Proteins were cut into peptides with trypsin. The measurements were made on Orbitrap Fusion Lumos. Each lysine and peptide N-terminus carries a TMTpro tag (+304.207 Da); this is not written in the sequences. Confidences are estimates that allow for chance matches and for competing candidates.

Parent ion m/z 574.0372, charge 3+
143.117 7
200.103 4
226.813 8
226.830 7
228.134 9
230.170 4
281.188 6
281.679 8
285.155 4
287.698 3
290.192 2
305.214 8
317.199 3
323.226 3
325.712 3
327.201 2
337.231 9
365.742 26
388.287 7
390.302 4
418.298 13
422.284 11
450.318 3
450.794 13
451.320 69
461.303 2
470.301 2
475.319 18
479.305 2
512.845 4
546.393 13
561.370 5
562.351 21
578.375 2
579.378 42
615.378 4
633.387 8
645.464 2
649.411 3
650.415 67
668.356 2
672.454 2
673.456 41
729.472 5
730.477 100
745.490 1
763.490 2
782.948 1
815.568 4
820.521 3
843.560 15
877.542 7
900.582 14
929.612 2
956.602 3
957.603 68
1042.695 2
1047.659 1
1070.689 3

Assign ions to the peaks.
ion	m/z
y1 +K	451.320
y2 +Q	579.378
y2(2+)	290.192
y3 +A	650.415
y3(2+)	325.712
y5 +GI	820.521
y6 +G	877.542
b1 +I	418.298
b2 +G	475.319
b4 +VV	673.456
b5 +G	730.477
b6 +L	843.560
b7 +G	900.582
b8 +G	957.603
b9 +I	1070.689
y2-H2O	561.370
y2-NH3	562.351
y2-NH3(2+)	281.679
y3-NH3	633.387
y3-NH3(2+)	317.199
y4-H2O	745.490
a1	390.302
a3	546.393
a4	645.464
a6	815.568
a8	929.612
a9	1042.695
AQ internal	200.103
GLG internal	228.134
GLGG internal	285.155
VGLG internal	327.201
intact tag	305.214

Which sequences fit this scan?
IGVVGLGGIAQK
Confidence: confident, 99%

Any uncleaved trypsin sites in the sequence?
Zero missed sites.

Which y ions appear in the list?
y1, y2, y3, y5 and y6.